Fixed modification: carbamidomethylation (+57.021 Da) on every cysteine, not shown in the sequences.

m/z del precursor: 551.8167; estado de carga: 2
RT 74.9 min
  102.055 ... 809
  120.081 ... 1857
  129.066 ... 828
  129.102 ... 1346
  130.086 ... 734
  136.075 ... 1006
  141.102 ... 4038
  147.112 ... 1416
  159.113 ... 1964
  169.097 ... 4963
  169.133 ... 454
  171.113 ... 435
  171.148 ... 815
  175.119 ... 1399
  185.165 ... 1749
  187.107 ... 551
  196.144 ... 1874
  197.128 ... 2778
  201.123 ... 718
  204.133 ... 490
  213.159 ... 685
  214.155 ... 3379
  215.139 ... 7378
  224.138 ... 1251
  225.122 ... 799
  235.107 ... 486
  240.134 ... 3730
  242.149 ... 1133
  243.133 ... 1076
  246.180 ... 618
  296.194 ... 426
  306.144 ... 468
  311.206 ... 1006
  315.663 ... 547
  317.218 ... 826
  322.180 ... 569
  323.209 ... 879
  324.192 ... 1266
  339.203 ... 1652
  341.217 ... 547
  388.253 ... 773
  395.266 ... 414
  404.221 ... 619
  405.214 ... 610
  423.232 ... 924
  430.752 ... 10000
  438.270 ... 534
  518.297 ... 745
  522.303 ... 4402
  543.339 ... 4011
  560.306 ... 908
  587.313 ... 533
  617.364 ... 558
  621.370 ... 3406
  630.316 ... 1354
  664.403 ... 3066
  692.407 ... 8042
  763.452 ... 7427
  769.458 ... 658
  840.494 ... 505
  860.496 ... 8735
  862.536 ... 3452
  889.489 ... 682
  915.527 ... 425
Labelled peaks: 175.119 is y1 +R, 423.232 is y3 +TF, 522.303 is y4 +V, 621.370 is y5 +V, 692.407 is y6 +A, 763.452 is y7 +A, 860.496 is y8 +P, 430.752 is y8 2+, 243.133 is b2 +EI, 225.122 is b2-H2O, 102.055 is a1, 215.139 is a2, 141.102 is PA-CO internal, 169.097 is PA internal, 171.113 is AV internal, 201.123 is VT internal, 240.134 is PAA internal, 242.149 is AAV internal, 339.203 is PAAV internal, 341.217 is AAVV internal, 438.270 is PAAVV internal, 120.081 is imm. F
ID: EIPAAVVTFR
Conf.: very high, 99%
Close rivals: none found
Backbone bonds with an ion: 7 of 9
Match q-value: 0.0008
Precursor neutral mass: 1101.619 Da
Order not shown by the fragments: E1-I2, T8-F9

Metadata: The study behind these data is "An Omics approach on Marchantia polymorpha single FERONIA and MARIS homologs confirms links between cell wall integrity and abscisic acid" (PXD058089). The sample is from Marchantia polymorpha. Recorded for this sample: run type: fraction series; material: thallus with rhizoids; pooled conditions: Tak-1, Tak-2, Mpfer-1, Mpmri-1; extract: strong cation exchange fractionation; fraction: SCX fraction 6. Proteins were digested with trypsin. Run on Q Exactive Plus, fragmented with HCD.